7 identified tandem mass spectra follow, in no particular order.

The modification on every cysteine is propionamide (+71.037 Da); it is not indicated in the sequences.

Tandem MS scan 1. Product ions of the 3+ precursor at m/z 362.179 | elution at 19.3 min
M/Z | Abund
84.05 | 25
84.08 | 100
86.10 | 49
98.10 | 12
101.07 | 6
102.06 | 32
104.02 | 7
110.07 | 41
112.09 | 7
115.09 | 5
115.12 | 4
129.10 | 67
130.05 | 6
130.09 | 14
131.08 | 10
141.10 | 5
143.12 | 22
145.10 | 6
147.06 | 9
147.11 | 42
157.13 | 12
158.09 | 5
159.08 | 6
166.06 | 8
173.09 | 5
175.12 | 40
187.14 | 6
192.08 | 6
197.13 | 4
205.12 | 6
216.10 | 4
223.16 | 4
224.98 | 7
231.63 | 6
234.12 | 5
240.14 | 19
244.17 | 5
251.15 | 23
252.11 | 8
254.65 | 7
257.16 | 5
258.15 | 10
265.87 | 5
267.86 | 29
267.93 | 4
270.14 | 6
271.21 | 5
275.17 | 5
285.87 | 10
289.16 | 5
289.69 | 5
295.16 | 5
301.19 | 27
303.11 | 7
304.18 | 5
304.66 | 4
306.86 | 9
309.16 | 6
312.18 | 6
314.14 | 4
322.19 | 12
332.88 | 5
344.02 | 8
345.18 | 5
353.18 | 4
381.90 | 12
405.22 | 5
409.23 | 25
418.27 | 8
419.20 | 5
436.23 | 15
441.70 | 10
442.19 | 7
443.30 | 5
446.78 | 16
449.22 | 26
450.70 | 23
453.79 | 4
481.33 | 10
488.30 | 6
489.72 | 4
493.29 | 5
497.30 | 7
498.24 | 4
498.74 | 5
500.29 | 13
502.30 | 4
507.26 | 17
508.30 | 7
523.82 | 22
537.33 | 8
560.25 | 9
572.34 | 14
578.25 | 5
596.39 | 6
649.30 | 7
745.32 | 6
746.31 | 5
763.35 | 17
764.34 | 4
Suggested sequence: ALHNAECQK
Assignment confidence: 99%
Theoretical neutral mass: 1083.5131 Da | Bond coverage: 7 of 8 | Protein: Pleiotrophin (PTN, P21246) | Position in protein: 125-133 | Observed mass: 1083.515 Da
Peak labels: 84.08 imm(K-NH3), 129.10 y1-H2O, 86.10 imm(L/I), 147.11 y1, 110.07 imm(H), 102.06 imm(E), 449.22 y3, 84.05 imm(E-H2O), 450.70 y7^2, 763.35 y6, 507.26 b5, 436.23 b4, 130.09 y1-NH3, 157.13 a2, 322.19 b3, 258.15 y2-NH3, 441.70 y7-H2O^2, 560.25 y4-H2O, 442.19 y7-NH3^2, 649.30 y5, 745.32 y6-H2O, 101.07 imm(Q), 746.31 y6-NH3, 419.20 b4-NH3, 257.16 y2-H2O, 275.17 y2, 304.18 b3-H2O, 498.74 y8-NH3^2, 498.24 y8-H2O^2

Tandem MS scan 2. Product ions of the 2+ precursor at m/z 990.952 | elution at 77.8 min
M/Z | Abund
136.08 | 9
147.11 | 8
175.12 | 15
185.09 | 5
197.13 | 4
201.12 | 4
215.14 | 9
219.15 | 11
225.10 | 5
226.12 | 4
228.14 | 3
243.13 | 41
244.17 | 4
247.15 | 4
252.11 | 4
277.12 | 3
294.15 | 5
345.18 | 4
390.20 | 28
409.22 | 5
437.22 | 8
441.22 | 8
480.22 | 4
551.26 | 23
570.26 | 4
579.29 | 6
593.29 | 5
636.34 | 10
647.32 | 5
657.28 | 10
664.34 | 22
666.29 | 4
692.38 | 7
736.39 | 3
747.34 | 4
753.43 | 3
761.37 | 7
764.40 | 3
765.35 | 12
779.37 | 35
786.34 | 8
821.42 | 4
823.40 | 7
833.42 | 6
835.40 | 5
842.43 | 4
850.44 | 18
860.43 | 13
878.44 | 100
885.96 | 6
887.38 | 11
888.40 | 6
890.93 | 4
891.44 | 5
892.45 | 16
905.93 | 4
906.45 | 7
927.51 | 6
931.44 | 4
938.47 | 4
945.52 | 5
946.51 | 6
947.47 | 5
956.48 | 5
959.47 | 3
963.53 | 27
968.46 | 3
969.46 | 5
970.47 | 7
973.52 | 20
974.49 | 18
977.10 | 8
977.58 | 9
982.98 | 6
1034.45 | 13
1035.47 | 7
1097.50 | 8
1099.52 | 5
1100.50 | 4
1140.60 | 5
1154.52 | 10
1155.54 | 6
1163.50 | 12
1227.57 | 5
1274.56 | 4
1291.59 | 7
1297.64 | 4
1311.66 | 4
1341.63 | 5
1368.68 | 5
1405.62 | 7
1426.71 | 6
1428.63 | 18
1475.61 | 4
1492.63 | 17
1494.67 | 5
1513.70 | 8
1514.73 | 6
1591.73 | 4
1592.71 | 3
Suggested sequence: LEFVSNQEFTESEFM[Oxidation]K
Assignment confidence: 99%
Theoretical neutral mass: 1979.8823 Da | Bond coverage: 13 of 15 | Protein: RNA polymerase-associated protein RTF1 homolog (RTF1, Q92541) | Position in protein: 439-454 | Observed mass: 1979.889 Da
Peak labels: 243.13 b2, 390.20 b3, 1428.63 y12-CH4SO, 1492.63 y12, 1034.45 y8, 1163.50 y9, 887.38 y7, 657.28 y5, 215.14 a2, 441.22 y3, 147.11 y1, 786.34 y6, 1405.62 y11, 593.29 y5-CH4SO, 294.15 y2, 570.26 y4, 1475.61 y12-NH3, 277.12 y2-NH3

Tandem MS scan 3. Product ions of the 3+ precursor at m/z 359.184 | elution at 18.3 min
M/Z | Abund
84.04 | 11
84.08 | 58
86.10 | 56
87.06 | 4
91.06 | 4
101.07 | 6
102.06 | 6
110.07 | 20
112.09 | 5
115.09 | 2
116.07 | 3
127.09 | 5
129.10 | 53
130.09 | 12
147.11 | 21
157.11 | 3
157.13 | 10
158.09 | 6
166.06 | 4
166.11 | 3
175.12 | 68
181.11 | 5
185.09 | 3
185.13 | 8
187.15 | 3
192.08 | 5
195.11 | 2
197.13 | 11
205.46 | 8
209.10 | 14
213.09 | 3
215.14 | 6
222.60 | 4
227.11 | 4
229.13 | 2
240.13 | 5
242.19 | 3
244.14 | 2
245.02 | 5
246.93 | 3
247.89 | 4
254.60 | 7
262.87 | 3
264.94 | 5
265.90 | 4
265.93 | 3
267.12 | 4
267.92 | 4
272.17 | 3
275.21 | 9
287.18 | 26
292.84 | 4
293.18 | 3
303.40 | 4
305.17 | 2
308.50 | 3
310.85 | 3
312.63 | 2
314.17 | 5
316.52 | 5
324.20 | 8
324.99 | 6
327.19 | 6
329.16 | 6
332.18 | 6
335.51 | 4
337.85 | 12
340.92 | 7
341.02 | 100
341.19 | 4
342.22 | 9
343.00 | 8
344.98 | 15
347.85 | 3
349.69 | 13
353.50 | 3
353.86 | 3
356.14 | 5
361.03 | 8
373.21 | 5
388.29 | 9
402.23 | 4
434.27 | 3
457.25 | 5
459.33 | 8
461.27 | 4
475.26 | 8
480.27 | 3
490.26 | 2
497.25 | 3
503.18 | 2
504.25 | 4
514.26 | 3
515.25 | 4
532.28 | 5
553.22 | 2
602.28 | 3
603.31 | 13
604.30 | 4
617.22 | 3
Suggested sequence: AHM[Oxidation]M[Oxidation]NAIKK
Assignment confidence: 99%
Theoretical neutral mass: 1074.5314 Da | Bond coverage: 8 of 8 | Protein: Probable rRNA-processing protein EBP2 (EBNA1BP2, Q99848) | Position in protein: 193-201 | Observed mass: 1074.530 Da
Peak labels: 84.08 imm(K-NH3), 86.10 imm(L/I), 129.10 y1-H2O, 287.18 y5^2, 147.11 y1, 110.07 imm(H), 209.10 b2, 337.85 precursor-CH4SO^3, 130.09 y1-NH3, 388.29 y3, 275.21 y2, 459.33 y4, 356.14 b3, 181.11 a2, 335.51 y8^3, 87.06 imm(N), 617.22 b5, 353.50 precursor-NH3^3, 503.18 b4, 553.22 b5-CH4SO

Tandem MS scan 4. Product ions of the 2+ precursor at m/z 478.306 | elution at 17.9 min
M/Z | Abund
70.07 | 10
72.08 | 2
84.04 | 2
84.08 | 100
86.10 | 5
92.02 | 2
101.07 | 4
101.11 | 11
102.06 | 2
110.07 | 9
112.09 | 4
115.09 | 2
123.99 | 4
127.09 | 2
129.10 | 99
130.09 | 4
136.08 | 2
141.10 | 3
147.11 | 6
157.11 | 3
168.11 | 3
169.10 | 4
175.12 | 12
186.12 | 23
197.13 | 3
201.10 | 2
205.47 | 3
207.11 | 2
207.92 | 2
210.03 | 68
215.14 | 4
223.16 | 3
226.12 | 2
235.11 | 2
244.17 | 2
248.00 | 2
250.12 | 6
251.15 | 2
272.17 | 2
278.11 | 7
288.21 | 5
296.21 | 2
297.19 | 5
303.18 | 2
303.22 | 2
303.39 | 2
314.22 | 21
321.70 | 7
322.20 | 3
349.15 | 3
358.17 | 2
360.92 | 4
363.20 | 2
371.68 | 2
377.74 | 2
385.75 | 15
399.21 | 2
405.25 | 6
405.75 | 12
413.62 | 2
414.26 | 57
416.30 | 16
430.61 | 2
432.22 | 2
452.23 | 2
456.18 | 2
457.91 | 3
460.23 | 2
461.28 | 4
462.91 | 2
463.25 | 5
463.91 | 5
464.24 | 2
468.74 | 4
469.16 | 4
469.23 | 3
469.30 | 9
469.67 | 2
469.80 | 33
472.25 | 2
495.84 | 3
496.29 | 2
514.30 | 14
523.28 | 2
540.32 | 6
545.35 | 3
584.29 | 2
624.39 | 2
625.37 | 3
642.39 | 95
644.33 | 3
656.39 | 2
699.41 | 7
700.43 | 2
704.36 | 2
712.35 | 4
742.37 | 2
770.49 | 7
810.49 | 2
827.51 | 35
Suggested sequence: KGKPELRK
Assignment confidence: 99%
Theoretical neutral mass: 954.5974 Da | Bond coverage: 7 of 7 | Protein: Large ribosomal subunit protein uL14 (RPL23, P62829) | Position in protein: 67-74 | Observed mass: 954.597 Da
Peak labels: 84.08 imm(K-NH3), 129.10 y1-H2O, 642.39 y5, 414.26 y7^2, 827.51 y7, 469.80 precursor-NH3^2, 186.12 b2, 314.22 b3, 416.30 y3, 385.75 y6^2, 405.75 y7-NH3^2, 101.11 a1, 70.07 imm(P), 469.30 precursor-H2O^2, 321.70 y5^2, 770.49 y6, 147.11 y1, 540.32 b5, 405.25 b7^2, 297.19 b3-NH3, 86.10 imm(L/I), 112.09 imm(R-NH3), 130.09 y1-NH3, 169.10 b2-NH3, 625.37 y5-NH3, 168.11 b2-H2O, 545.35 y4, 496.29 int PELR, 624.39 y5-H2O, 102.06 imm(E), 296.21 b3-H2O, 84.04 imm(E-H2O), 303.22 y2

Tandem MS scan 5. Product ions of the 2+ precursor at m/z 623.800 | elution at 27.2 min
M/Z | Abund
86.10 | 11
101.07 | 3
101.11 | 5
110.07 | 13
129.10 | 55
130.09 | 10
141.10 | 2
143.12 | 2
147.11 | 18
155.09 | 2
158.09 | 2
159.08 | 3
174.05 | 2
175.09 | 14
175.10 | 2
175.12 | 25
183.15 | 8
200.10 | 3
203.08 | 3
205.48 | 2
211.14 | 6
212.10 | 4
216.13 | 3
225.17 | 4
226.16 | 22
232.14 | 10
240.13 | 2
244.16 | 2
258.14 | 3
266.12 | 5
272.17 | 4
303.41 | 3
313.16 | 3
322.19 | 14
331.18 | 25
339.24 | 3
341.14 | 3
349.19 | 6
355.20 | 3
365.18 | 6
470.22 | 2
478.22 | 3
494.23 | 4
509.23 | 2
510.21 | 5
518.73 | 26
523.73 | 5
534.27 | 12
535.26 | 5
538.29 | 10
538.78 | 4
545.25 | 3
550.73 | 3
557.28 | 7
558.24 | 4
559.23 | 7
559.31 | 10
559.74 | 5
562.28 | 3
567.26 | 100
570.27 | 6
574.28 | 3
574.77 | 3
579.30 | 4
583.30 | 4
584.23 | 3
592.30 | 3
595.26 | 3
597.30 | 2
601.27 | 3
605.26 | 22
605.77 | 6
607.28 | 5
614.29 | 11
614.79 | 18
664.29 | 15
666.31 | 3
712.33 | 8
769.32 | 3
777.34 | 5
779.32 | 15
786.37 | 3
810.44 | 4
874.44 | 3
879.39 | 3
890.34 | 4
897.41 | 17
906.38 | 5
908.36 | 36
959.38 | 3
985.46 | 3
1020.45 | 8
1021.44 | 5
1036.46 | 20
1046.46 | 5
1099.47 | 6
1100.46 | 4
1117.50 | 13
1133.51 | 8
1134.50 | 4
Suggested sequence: IPKEDGESTDR
Assignment confidence: 99%
Theoretical neutral mass: 1245.5837 Da | Bond coverage: 7 of 10 | Protein: Breakpoint cluster region protein (BCR, P11274) | Position in protein: 986-996 | Observed mass: 1245.585 Da
Peak labels: 567.26 y10^2, 908.36 y8, 518.73 y9^2, 175.12 y1, 1036.46 y9, 614.79 precursor-H2O^2, 779.32 y7, 664.29 y6, 86.10 imm(L/I), 1133.51 y10, 183.15 a2, 211.14 b2, 510.21 y9-NH3^2, 101.11 imm(K), 890.34 y8-H2O, 583.30 b5, 558.24 y10-H2O^2, 478.22 y4, 355.20 int PKE, 339.24 b3, 158.09 y1-NH3, 470.22 b9-H2O^2

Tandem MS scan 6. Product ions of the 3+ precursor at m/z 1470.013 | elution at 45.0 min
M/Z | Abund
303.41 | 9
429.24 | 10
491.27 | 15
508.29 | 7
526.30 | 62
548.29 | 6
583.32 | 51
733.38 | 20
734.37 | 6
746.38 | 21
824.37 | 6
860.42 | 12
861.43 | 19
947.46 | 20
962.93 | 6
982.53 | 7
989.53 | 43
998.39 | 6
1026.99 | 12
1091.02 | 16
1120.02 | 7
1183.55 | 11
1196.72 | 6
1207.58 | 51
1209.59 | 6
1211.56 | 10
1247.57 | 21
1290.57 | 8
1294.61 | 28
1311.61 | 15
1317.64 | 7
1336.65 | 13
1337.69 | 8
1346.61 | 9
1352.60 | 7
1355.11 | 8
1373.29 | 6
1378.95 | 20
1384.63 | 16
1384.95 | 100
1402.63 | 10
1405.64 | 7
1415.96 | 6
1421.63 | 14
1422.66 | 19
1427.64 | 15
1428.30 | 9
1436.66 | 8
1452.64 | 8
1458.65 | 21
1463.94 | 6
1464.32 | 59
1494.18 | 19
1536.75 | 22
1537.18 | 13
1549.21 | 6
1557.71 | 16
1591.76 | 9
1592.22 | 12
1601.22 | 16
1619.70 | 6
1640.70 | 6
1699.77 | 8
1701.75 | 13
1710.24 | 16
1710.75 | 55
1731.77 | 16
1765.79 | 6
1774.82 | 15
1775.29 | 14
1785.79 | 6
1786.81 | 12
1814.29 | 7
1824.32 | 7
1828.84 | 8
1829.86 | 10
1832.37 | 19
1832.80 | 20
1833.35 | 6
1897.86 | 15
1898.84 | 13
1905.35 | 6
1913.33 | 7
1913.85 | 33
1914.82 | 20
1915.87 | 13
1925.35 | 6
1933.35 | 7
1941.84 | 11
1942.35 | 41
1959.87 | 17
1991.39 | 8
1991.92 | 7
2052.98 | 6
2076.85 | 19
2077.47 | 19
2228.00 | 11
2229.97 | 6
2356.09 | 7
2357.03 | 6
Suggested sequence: KQPHGGQQKPSYGSGYQSHQGQQQSYNQSPYSNYGPPQGK
Assignment confidence: 99%
Theoretical neutral mass: 4407.0078 Da | Bond coverage: 25 of 39 | Protein: Interleukin enhancer-binding factor 3 (ILF3, Q12906) | Position in protein: 734-773 | Observed mass: 4407.017 Da
Peak labels: 526.30 y5, 1464.32 precursor-NH3^3, 1710.75 y31^2 isotope, 1207.58 y11, 583.32 y6, 989.53 b9, 1942.35 b35^2 isotope, 1913.85 b34^2 isotope, 1294.61 y12, 746.38 y7, 1247.57 b23^2, 947.46 y9, 733.38 b7, 1422.66 y13, 861.43 b8, 1557.71 b28^2, 1384.63 y38^3, 1601.22 b29^2, 1091.02 b20^2, 1710.24 y31^2, 491.27 b4, 1427.64 b26-H2O^2, 1774.82 b32^2, 1311.61 b24^2, 1897.86 b18-H2O, 1701.75 y31-NH3^2, 1336.65 b12, 1915.87 b18, 1026.99 b19^2, 1786.81 y16, 1592.22 b29-H2O^2, 860.42 y8, 2228.00 y20, 1941.84 b35^2, 1183.55 b22^2, 429.24 y4, 1829.86 b17 isotope, 1346.61 b25-NH3^2, 1699.77 y15, 1436.66 b26^2, 1355.11 b25^2, 1290.57 y23^2, 1828.84 b17, 1913.33 b34^2, 1933.35 b35-NH3^2, 2356.09 y21, 1405.64 y13-NH3, 2052.98 b19, 548.29 b5, 1765.79 b32-H2O^2, 1549.21 b28-NH3^2

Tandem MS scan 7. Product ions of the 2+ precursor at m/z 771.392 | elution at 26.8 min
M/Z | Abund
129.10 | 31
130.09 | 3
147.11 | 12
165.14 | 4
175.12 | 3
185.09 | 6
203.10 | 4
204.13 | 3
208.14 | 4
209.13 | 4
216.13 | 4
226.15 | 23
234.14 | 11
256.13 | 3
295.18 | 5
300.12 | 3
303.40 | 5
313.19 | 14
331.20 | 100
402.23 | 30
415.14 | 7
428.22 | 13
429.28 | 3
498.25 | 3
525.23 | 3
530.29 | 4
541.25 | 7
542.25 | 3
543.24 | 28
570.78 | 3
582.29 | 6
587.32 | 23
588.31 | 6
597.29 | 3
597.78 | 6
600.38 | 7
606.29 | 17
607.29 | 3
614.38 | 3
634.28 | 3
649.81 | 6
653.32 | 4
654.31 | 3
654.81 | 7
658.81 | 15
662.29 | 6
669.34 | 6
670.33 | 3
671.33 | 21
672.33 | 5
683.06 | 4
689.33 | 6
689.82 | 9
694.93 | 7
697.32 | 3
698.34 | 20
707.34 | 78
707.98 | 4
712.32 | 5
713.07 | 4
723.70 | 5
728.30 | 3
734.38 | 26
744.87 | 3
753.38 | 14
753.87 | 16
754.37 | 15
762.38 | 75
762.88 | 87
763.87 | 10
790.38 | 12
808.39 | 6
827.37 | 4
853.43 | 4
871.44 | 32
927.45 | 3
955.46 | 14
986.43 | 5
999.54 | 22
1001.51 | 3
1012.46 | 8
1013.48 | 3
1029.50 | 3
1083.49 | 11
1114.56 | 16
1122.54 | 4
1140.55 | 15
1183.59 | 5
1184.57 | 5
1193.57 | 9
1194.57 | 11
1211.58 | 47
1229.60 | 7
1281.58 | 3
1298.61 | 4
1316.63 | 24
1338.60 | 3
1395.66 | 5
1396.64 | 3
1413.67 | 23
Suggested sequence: KPSDDKHFGQAPSK
Assignment confidence: 99%
Theoretical neutral mass: 1540.7634 Da | Bond coverage: 13 of 13 | Protein: Regulation of nuclear pre-mRNA domain-containing protein 2 (RPRD2, Q5VT52) | Position in protein: 1019-1032 | Observed mass: 1540.769 Da
Peak labels: 331.20 y3, 762.88 precursor-NH3^2, 707.34 y13^2, 762.38 precursor-H2O^2, 1211.58 b11, 871.44 y8, 129.10 y1-H2O, 402.23 y4, 543.24 b5, 734.38 y7, 1316.63 y12, 226.15 b2, 587.32 y6, 1413.67 y13, 999.54 y9, 671.33 b6, 698.34 b13^2, 606.29 b11^2, 1114.56 y10, 1140.55 b10, 658.81 y12^2, 313.19 b3, 955.46 b8, 428.22 b4, 790.38 b7-H2O, 147.11 y1, 234.14 y2, 1194.57 b11-H2O isotope, 689.82 b13-NH3^2, 1193.57 b11-H2O, 415.14 int PSDD, 654.81 b12^2, 1229.60 y11, 597.78 b11-NH3^2, 689.33 b13-H2O^2, 649.81 y12-H2O^2, 185.09 int PS, 808.39 b7, 1395.66 b13, 295.18 b3-H2O, 853.43 y8-H2O, 1122.54 b10-H2O, 216.13 y2-H2O, 653.32 b6-H2O, 530.29 y5, 1298.61 y12-H2O, 209.13 b2-NH3, 208.14 b2-H2O, 300.12 int PSD, 130.09 y1-NH3, 1396.64 y13-NH3, 525.23 b5-H2O, 597.29 b11-H2O^2, 256.13 int APS, 654.31 b6-NH3, 570.78 b10^2

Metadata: Source organism: Homo sapiens. The sample: material: anti-Flag immunoprecipitate from whole-cell lysate; extract: Flag affinity pull-down, SDS-PAGE gel bands. Enzyme used for proteolysis: trypsin. Setup: Q Exactive HF, HCD.